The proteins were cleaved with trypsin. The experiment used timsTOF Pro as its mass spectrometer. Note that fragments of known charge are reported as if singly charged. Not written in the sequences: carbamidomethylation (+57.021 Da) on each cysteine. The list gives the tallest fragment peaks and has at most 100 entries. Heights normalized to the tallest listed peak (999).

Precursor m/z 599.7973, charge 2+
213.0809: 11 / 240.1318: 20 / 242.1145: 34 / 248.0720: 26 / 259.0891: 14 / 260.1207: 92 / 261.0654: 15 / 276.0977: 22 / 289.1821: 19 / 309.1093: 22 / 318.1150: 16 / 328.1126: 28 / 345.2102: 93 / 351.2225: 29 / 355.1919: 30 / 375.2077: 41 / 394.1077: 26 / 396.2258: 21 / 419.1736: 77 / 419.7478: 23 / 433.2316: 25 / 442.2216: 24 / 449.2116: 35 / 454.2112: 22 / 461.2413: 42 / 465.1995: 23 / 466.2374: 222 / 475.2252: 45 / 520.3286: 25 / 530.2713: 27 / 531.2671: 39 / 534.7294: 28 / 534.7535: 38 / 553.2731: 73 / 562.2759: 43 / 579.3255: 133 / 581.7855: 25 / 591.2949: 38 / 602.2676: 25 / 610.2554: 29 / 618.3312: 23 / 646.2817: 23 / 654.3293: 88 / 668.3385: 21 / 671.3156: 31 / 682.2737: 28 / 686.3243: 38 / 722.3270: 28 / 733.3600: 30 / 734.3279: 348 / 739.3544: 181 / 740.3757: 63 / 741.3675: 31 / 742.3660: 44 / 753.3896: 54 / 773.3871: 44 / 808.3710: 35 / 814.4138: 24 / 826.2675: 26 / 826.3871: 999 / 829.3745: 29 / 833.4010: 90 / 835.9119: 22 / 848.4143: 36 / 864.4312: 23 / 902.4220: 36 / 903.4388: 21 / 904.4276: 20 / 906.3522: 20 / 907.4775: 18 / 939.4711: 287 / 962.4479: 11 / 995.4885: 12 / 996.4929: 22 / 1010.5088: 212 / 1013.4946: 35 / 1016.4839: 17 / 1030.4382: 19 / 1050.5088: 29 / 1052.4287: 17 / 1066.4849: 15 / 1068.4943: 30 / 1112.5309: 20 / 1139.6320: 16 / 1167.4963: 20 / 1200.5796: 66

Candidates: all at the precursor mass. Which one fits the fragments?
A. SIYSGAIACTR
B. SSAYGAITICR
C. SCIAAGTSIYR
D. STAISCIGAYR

D

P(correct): 0.99
Ions assigned: 466.2374 y4 | 579.3255 y5 | 739.3544 y6 | 826.3871 y7 | 939.4711 y8 | 1010.5088 y9 | 260.1207 b3 | 733.3600 b7 | 449.2116 y4-NH3 | 722.3270 y6-NH3 | 808.3710 y7-H2O | 242.1145 b3-H2O | 248.0720 SC internal